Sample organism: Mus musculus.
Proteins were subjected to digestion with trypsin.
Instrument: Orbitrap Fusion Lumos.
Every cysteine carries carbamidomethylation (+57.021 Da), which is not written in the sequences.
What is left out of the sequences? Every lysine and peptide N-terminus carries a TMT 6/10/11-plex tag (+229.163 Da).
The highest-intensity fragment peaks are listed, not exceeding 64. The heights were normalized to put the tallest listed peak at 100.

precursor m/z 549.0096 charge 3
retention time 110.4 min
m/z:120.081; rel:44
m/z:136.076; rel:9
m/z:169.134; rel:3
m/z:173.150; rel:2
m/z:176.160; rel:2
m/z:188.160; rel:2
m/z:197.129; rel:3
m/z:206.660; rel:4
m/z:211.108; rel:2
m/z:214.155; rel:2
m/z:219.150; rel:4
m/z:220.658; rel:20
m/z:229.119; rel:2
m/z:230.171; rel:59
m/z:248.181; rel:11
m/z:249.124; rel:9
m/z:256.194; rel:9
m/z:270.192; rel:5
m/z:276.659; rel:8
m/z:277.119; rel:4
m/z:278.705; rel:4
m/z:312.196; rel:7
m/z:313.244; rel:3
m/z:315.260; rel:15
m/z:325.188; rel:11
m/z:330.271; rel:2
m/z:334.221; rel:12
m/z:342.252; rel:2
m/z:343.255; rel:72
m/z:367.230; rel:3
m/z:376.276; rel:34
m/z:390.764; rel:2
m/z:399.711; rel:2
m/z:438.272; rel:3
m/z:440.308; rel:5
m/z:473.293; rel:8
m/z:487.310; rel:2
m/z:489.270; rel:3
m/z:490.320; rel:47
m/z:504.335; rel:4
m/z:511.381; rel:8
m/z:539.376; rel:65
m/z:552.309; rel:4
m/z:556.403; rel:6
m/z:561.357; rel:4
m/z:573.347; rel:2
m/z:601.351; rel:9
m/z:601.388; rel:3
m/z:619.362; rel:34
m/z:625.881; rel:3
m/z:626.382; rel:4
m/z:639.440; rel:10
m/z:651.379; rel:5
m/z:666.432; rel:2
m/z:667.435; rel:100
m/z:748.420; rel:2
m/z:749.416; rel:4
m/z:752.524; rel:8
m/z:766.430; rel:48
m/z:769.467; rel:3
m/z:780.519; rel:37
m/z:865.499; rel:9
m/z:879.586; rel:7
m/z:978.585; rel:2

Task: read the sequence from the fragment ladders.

A neutral mass of 1644.007 Da follows from the precursor at m/z 549.0096 with charge 3+.

Beginning at water plus a proton (19.018), read the y ions from the C-terminus:
y1 376.276: +357.258 = K(+229.16)
y2 490.320: +114.044 = N
y3 619.362: +129.042 = E
y4 766.430: +147.068 = F
y5 865.499: +99.069 = V
y6 978.585: +113.086 = L/I
From the final y ion to the whole peptide (MH+): 666.43 = a gap that this step does not resolve

b ladder, starting at 1.007 for a proton, read from the N-terminus:
b1 343.255: +342.248 = L/I with the terminal +229.16
b2 440.308: +97.053 = P
b3 539.376: +99.068 = V
b4 667.435: +128.059 = Q
b5 780.519: +113.084 = L/I
b6 879.586: +99.067 = V

The matched peptide is IPVQLVFENK, calculated mass 1644.002 Da. Caveat: nothing in these steps tells L from I.

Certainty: very strong
Assigned peaks:
mz,ion
120.081,F immonium
169.134,internal PV-28
197.129,internal PV
230.171,cleaved tag
249.124,internal FE-28
277.119,internal FE
315.260,a1
325.188,internal PVQ
343.255,b1
376.276,y1
438.272,internal PVQL
440.308,b2
473.293,y2-17
489.270,internal LVFE
490.320,y2
511.381,a3
539.376,b3
601.351,y3-18
619.362,y3
639.440,a4
667.435,b4
748.420,y4-18
752.524,a5
766.430,y4
780.519,b5
865.499,y5
879.586,b6
978.585,y6